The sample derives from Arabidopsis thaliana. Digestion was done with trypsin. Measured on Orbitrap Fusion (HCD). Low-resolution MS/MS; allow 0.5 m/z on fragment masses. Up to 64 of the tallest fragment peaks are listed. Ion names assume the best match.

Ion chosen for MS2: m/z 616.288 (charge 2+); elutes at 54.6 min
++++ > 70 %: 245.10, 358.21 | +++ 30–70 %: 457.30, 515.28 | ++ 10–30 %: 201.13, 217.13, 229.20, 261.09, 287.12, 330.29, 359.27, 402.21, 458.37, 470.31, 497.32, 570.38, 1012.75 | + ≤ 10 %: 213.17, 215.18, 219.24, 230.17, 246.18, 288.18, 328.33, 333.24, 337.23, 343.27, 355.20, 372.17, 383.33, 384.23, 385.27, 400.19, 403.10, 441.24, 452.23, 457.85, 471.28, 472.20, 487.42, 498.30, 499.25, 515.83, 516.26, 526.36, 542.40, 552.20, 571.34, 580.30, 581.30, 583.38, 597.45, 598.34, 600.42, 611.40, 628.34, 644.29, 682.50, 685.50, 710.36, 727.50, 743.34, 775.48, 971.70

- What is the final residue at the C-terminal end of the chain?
  Glutamate, written E.

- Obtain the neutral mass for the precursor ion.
  From (m/z − 1.00728) × 2 we get 1230.561 Da.

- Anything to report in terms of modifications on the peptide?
  The answer is no.

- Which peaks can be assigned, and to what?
  217.13 [a(2)], 245.10 [b(2)], 261.09 [y(2)], 330.29 [a(3)], 358.21 [b(3)], 359.27 [b(3) 13C], 457.30 [b(4)], 542.40 [a(5)], 570.38 [b(5)], 644.29 [y(6)-H2O], 685.50 [b(6)], 775.48 [y(7)]

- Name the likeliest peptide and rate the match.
  DEIVLDGNDIE, confident, 99%